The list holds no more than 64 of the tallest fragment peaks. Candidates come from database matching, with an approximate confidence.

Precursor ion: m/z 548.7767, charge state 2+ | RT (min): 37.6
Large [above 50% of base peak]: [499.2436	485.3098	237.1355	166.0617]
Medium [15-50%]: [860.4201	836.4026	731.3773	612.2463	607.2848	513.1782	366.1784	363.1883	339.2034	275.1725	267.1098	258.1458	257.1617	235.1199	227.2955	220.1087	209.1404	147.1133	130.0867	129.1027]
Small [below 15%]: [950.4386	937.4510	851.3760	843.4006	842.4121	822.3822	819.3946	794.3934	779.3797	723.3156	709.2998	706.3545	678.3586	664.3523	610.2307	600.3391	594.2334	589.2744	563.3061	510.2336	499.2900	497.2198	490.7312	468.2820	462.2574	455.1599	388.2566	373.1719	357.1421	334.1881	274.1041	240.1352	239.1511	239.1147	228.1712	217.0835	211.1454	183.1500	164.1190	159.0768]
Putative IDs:
1) VHEMDPLQK, probability 0.99
Modified residues: none | Calculated mass: 1095.5383 Da | Error: +0.5 ppm | Bond coverage: 8 of 8 | Precursor neutral mass: 1095.539 Da
Marked peaks: 129.1027 y1-H2O+, 130.0867 y1-NH3+, 147.1133 y1+, 183.1500 internal-PL-CO, 209.1404 a2+, 211.1454 internal-PL, 237.1355 b2+, 239.1147 internal-HE-CO, 257.1617 y2-H2O+, 258.1458 y2-NH3+, 267.1098 internal-HE, 275.1725 y2+, 339.2034 internal-PLQ, 366.1784 b3+, 388.2566 y3+, 468.2820 y4-NH3+, 485.3098 y4+, 490.7312 y8-NH3++, 497.2198 b4+, 499.2436 y8++, 513.1782 internal-HEMD, 594.2334 b5-H2O+, 600.3391 y5+, 612.2463 b5+, 709.2998 b6+, 731.3773 y6+, 794.3934 a7+, 822.3822 b7+, 842.4121 y7-H2O+, 843.4006 y7-NH3+, 860.4201 y7+, 950.4386 b8+

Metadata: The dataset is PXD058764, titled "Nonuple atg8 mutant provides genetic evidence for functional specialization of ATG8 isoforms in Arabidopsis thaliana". The sample material stems from Arabidopsis thaliana. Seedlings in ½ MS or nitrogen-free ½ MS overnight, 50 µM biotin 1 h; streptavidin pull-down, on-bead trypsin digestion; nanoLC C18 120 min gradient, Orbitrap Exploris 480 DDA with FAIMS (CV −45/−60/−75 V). Conditions of this sample: strain: Col-0; material: seedlings, 7-day-old; extract: streptavidin pull-down of biotinylated proteins, on-bead trypsin digest. Digest: trypsin. MS/MS on Orbitrap Exploris 480, fragmentation by HCD.